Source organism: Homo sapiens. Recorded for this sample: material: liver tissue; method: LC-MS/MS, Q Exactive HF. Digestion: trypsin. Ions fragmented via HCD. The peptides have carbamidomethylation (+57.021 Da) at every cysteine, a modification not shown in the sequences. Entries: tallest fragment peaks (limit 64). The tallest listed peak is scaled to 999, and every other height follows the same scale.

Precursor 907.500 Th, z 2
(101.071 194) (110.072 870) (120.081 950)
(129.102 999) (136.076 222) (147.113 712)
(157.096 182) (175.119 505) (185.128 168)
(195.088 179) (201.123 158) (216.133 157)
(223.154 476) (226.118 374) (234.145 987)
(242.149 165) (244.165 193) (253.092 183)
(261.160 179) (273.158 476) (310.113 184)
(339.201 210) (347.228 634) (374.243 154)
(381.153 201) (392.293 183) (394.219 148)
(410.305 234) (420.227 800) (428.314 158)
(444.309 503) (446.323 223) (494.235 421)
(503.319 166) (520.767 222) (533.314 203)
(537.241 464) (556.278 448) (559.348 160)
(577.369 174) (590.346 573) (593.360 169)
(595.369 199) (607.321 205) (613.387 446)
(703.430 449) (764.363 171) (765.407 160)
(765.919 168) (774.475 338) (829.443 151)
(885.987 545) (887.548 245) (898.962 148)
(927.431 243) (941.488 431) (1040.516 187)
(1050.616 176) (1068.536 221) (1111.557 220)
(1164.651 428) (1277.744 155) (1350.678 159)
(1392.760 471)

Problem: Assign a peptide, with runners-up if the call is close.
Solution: (carb)-LAGHDINYLALSGVLSK
Conf.: 90%
Other candidates: none close

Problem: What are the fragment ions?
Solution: imm. H 110.072 | a1 129.102 | imm. Y 136.076 | y1 147.113 | b1 157.096 | internal-LA 185.128 | internal-GH 195.088 | internal-LS 201.123 | y2-H2O 216.133 | y2 234.145 | internal-HD 253.092 | internal-GHD 310.113 | y3 347.228 | internal-AGHD 381.153 | y5 503.319 | b9++ 520.767 | b5 537.241 | b10++ 556.278 | y6 590.346 | y7 703.430 | b7 764.363 | y14++ 765.407 | y8 774.475 | y16++ 829.443 | y9 887.548 | b8 927.431 | b9 1040.516 | y10 1050.616 | b10 1111.557 | y11 1164.651 | y12 1277.744 | b13-H2O 1350.678 | y13 1392.760

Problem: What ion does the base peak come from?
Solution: The ion at m/z 129.102 is a1, corresponding to the first residue (L), charge 1+, minus CO.

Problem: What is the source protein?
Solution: Alpha-methylacyl-CoA racemase (AMACR, Q9UHK6), residues 119 to 135.

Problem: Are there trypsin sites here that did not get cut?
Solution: None were missed.

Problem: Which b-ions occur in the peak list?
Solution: b1, b5, b7, b8, b9 and b10.